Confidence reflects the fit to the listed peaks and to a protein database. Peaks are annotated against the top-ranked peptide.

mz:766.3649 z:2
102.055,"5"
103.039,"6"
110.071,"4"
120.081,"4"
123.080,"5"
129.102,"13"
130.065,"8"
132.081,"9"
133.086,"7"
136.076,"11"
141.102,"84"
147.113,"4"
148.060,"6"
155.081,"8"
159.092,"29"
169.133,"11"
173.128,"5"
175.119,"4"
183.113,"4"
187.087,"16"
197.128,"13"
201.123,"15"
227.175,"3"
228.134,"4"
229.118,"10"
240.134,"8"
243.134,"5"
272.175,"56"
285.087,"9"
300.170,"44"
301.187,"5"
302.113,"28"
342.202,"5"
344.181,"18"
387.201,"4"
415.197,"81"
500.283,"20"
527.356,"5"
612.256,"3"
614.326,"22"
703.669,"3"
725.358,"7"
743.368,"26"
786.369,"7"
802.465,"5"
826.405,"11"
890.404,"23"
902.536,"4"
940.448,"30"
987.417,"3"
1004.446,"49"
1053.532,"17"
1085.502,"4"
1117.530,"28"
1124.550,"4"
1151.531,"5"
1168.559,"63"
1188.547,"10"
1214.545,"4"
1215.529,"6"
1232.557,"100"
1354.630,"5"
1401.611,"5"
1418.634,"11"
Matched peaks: y1 +E = 148.060 | y3 +PV = 344.181 | y4 +R = 500.283 | y5 +N = 614.326 | y6 +E = 743.368 | y7 +M(ox) = 890.404 | y8 +N = 1004.446 | y9 +L = 1117.530 | y10 +D = 1232.557 | y11 +W = 1418.634 | b2 +IW = 300.170 | b3 +D = 415.197 | b9 = 1188.547 | y2-H2O = 229.118 | y6-H2O = 725.358 | y7-CH4SO = 826.405 | y8-CH4SO = 940.448 | y8-NH3 = 987.417 | y9-CH4SO = 1053.532 | y10-CH4SO = 1168.559 | y10-H2O = 1214.545 | y10-NH3 = 1215.529 | y11-CH4SO = 1354.630 | y11-NH3 = 1401.611 | b9-CH4SO = 1124.550 | a2 = 272.175 | a3 = 387.201 | PV-CO internal = 169.133 | PV internal = 197.128 | LN internal = 228.134 | WD internal = 302.113 | Imm-E = 102.055 | Imm-W = 159.092
Putative peptide: IWDLNM(ox)ENRPVE, probability 0.99
PTMs: oxidation on M6; Elemental formula: C66H102N18O22S; Precursor mass error: +1.0 ppm; Intensity explained: 73%; Source protein: Serine/threonine-protein phosphatase 2A 55 kDa regulatory subunit B alpha isoform (PPP2R2A, P63151); Protein positions: 310-321; Termini: one end was not made by the enzyme; Residues whose order the peaks leave open: P10-V11

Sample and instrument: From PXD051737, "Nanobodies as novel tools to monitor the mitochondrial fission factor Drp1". Material from Homo sapiens was analysed. Sample details: strain: U2OS; material: cell lysate pull-down (bound fraction); extract: nanotrap immunoprecipitation. Proteins were digested with trypsin. Spectra from Q Exactive HF. Peaks come from MaxQuant's processed lists, in which most multiply charged fragments are given as 1+.